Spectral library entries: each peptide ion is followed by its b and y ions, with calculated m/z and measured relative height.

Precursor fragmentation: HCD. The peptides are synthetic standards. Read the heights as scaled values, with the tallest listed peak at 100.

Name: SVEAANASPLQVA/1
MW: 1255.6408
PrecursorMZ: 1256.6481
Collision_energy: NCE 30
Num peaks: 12
187.108 9 b(2)
316.150 8 b(3)
317.182 23 y(3)
387.187 14 b(4)
458.225 15 b(5)
527.319 100 y(5)
572.267 6 b(6)
614.351 30 y(6)
643.305 33 b(7)
730.337 20 b(8)
940.473 7 b(10)
1068.532 5 b(11)

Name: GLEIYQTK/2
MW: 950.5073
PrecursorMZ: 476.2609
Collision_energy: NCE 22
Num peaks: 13
147.113 3 y(1)
171.113 57 b(2)
248.160 13 y(2)
270.145 3 y(4) 2+
300.155 31 b(3)
376.219 10 y(3)
391.208 8 y(6) 2+
413.239 6 b(4)
447.750 4 y(7) 2+
539.282 52 y(4)
576.303 2 b(5)
652.366 56 y(5)
781.409 100 y(6)

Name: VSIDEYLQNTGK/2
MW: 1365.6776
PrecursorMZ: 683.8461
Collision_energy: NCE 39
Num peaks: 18
147.113 16 y(1)
187.108 69 b(2)
204.134 48 y(2)
300.192 1 b(3)
305.182 61 y(3)
412.219 2 y(7) 2+
415.219 8 b(4)
419.225 100 y(4)
534.254 2 y(9) 2+
547.283 56 y(5)
634.312 3 y(11) 2+
660.367 66 y(6)
823.431 44 y(7)
952.473 23 y(8)
1067.500 46 y(9)
1163.558 2 b(10)
1180.584 7 y(10)
1267.616 7 y(11)

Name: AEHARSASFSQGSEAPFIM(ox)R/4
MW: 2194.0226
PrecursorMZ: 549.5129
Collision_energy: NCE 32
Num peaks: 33
175.119 7 y(1)
201.087 8 b(2)
322.154 4 y(2)
338.146 8 b(3)
340.183 78 y(5) 2+
362.180 3 b(7) 2+
375.702 7 y(6) 2+
405.696 5 b(8) 2+
409.183 3 b(4)
410.527 3 b(12) 3+
435.238 19 y(3)
439.537 2 b(13) 3+
479.230 14 b(9) 2+
522.747 20 b(10) 2+
565.284 5 b(5)
576.279 2 y(10) 2+
582.307 29 y(4)
586.776 17 b(11) 2+
615.286 30 b(12) 2+
652.316 2 b(6)
658.803 18 b(13) 2+
679.360 100 y(5)
693.330 2 y(12) 2+
723.324 24 b(14) 2+
750.397 12 y(6)
758.842 5 b(15) 2+
810.385 9 b(8)
879.439 4 y(7)
929.449 4 y(17) 2+
957.454 16 b(9)
1044.486 9 b(10)
1172.544 4 b(11)
1229.566 3 b(12)

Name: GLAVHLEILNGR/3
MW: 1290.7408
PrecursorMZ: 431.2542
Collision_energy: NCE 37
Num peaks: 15
171.113 19 b(2)
175.119 12 y(1)
232.140 8 y(2)
242.150 3 b(3)
346.183 30 y(3)
459.267 35 y(4)
476.272 39 y(8) 2+
478.277 4 b(5)
561.325 4 y(10) 2+
572.352 39 y(5)
591.361 4 b(6)
701.394 95 y(6)
720.404 8 b(7)
814.478 100 y(7)
951.537 16 y(8)

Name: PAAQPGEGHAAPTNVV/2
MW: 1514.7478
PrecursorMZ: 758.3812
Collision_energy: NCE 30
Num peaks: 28
169.097 48 b(2)
217.155 5 y(2)
240.134 60 b(3)
331.198 4 y(3)
368.193 97 b(4)
423.199 5 b(9) 2+
458.717 5 b(10) 2+
465.246 3 b(5)
494.236 20 b(11) 2+
529.298 46 y(5)
542.762 3 b(12) 2+
574.788 3 y(12) 2+
593.286 11 b(13) 2+
600.335 11 y(6)
650.307 65 b(14) 2+
651.310 13 b(7)
699.842 44 b(15) 2+
708.331 3 b(8)
808.431 5 y(8)
845.390 10 b(9)
865.453 7 y(9)
916.427 18 b(10)
987.464 76 b(11)
1148.569 100 y(12)
1185.565 4 b(13)
1299.608 7 b(14)
1347.665 8 y(14)
1418.702 4 y(15)

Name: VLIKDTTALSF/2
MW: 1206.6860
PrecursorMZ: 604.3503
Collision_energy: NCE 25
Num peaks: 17
166.086 55 y(1)
213.160 20 b(2)
253.118 100 y(2)
326.244 2 b(3)
366.202 6 y(3)
421.753 7 b(8) 2+
437.239 2 y(4)
478.295 12 b(9) 2+
521.811 28 b(10) 2+
569.366 2 b(5)
670.413 2 b(6)
771.461 6 b(7)
842.498 64 b(8)
882.457 7 y(8)
955.582 77 b(9)
995.541 21 y(9)
1042.614 29 b(10)

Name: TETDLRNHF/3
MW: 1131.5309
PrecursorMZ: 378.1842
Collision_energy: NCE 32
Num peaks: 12
166.086 77 y(1)
231.098 47 b(2)
287.148 4 y(4) 2+
303.145 33 y(2)
343.690 100 y(5) 2+
401.204 22 y(6) 2+
417.188 11 y(3)
451.728 46 y(7) 2+
573.289 26 y(4)
686.373 47 y(5)
801.400 39 y(6)
902.448 11 y(7)